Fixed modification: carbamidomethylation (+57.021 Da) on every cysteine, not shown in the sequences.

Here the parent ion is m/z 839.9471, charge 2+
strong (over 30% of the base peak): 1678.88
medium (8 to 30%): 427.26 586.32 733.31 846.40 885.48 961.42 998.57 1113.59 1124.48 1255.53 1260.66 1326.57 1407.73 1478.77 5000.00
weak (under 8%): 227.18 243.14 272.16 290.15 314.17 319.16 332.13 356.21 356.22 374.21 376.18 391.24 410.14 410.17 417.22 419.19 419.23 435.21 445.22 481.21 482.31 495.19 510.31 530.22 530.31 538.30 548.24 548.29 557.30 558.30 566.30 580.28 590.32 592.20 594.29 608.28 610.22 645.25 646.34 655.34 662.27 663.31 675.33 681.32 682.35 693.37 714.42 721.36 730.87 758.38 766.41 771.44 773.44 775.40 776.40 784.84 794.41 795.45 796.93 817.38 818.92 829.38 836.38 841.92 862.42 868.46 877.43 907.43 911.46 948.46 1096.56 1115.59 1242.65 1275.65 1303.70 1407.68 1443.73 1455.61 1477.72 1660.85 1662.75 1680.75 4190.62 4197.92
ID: SIAFFDINGKPIGDGK (99%)
Calculated mass: 1677.8726 Da
Precursor mass error: +4.2 ppm
Bond coverage: 11 of 15
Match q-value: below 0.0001
Measured neutral mass: 1677.880 Da
Residues whose order the peaks leave open: S1-I2, P11-I12, D14-K16
Interpreted peaks: 319.16 = y(3) | 376.18 = y(4) | 586.32 = y(6) | 714.42 = y(7) | 771.44 = y(8) | 885.48 = y(9) | 998.57 = y(10) | 1113.59 = y(11) | 557.30 = y(11)²⁺ | 1260.66 = y(12) | 1407.73 = y(13) | 1478.77 = y(14) | 272.16 = b(3) | 419.23 = b(4) | 566.30 = b(5) | 681.32 = b(6) | 794.41 = b(7) | 1303.70 = b(12) | 868.46 = y(9)-NH3 | 1096.56 = y(11)-NH3 | 1242.65 = y(12)-H2O | 548.29 = b(5)-H2O | 663.31 = b(6)-H2O | 776.40 = b(7)-H2O | 758.38 = b(15)-NH3²⁺ | 391.24 = a(4) | 538.30 = a(5) | 766.41 = a(7) | 1678.88 = prec | 410.17 = internal FFD | 481.21 = internal AFFD

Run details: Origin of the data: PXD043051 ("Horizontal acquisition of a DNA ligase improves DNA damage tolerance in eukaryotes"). Organism of origin: Adineta vaga. Recorded for this sample: material: whole animal soluble protein extract. Protease: trypsin. Spectra from timsTOF Pro.